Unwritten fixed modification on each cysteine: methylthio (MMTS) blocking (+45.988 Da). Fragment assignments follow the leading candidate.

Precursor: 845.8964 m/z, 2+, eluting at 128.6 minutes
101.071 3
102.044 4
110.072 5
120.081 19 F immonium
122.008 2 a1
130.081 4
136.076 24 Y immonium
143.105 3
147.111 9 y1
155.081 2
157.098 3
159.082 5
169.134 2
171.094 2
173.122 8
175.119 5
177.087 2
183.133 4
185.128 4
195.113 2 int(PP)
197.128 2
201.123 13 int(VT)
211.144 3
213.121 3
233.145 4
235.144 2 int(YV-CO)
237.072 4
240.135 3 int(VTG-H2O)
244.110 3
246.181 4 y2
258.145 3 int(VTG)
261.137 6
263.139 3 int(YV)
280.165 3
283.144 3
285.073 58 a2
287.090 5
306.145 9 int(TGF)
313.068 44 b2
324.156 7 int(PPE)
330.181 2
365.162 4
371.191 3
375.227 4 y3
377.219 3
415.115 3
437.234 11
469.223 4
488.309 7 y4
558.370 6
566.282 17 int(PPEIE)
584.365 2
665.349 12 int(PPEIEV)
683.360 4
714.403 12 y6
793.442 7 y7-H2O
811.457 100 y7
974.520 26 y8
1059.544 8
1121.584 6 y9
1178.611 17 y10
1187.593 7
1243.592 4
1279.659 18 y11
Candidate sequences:
1. CYVTGFYPPEIEVK | almost certain, 99%
Modifications: only the fixed ones
Chemical formula: C79H115N15O22S2
Theoretical neutral mass: 1689.7783 Da
Precursor mass error: -0.0 ppm
Share of listed intensity explained: 74%
Backbone bonds with an ion: 11 of 13
Precursor neutral mass: 1689.778 Da
Cleavage: one end was not made by the enzyme

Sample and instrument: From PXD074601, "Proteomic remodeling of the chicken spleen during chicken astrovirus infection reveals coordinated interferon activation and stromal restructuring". Species: Gallus gallus. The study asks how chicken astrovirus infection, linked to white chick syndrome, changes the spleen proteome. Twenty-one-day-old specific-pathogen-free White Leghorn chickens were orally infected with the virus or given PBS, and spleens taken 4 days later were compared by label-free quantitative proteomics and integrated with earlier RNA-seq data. Spleen homogenized in SDS buffer, FASP digestion with trypsin/LysC after TCEP reduction and MMTS alkylation; nanoAcquity UPLC RP-18 160 min gradient, Q Exactive, data-dependent top-12 MS/MS, label-free quantification. Conditions of this sample: strain: specific-pathogen-free White Leghorn; material: spleen; time: 4 days post-infection. Proteolytic enzyme: trypsin. Acquisition instrument: Q Exactive.